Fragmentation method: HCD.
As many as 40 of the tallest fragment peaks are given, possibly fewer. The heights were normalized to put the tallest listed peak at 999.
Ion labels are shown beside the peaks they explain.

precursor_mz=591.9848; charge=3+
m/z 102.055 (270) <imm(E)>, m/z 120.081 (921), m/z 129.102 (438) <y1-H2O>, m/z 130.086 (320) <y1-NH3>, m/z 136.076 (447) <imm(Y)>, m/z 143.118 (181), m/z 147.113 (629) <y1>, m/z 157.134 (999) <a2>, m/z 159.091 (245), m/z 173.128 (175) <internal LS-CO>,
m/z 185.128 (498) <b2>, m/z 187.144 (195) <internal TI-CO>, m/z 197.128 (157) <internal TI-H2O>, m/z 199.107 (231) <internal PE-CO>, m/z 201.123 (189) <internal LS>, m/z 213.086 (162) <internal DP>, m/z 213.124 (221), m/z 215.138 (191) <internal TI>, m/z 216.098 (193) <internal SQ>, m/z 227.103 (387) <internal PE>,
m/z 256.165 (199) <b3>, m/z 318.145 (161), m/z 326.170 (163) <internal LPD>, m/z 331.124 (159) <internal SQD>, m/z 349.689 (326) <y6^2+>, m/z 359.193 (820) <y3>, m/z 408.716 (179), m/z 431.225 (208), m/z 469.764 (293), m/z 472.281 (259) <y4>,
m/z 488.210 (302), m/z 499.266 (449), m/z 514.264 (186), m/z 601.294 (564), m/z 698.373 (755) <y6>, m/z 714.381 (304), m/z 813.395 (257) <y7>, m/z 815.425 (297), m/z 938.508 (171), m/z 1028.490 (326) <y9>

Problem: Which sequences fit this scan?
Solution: AIAYTILSQDPELPDK 90%

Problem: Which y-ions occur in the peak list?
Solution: y1, y3, y4, y6, y7 and y9.